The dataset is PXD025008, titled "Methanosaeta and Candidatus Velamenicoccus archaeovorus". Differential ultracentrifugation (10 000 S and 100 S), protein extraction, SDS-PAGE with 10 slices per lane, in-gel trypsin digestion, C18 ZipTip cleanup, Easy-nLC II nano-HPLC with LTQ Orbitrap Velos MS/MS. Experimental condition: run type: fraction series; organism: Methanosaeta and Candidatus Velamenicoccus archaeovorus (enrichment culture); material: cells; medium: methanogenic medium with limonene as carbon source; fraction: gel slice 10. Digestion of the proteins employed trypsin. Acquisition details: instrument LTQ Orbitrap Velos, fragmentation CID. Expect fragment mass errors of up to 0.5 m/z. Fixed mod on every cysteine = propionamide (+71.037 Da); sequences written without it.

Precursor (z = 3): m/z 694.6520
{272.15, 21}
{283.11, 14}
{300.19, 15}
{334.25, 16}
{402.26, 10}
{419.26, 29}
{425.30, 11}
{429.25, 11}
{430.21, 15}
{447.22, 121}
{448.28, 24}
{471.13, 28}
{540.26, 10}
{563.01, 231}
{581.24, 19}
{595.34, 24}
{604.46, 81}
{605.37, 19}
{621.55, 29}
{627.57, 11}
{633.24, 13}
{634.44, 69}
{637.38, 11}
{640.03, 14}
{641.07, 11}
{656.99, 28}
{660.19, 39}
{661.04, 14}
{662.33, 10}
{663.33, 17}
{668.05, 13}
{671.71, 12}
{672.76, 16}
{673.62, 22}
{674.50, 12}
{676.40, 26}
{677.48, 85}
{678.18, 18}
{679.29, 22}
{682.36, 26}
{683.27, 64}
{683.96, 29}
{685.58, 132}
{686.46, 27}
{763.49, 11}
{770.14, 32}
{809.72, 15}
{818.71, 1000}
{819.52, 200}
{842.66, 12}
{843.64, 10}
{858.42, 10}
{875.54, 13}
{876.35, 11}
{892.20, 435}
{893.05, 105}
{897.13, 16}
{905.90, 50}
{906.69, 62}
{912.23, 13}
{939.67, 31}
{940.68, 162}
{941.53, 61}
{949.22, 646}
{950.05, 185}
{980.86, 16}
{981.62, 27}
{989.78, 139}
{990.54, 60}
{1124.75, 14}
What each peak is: y10^2 (604.46), y13^2 +YPA (770.14), y14^2 +P (818.71), y15^2 +F (892.20), y16^2 +N (949.22), b4 (447.22), a3 (272.15), a4 (419.26), b4+i (448.28)
Rank 1: NANFPYPAPPKETDDYDK
Confidence in the match: 0.99
Modified residues: none; Formula: C94H132N22O32; Bond coverage: 5 of 17; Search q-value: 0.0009; Precursor neutral mass: 2080.934 Da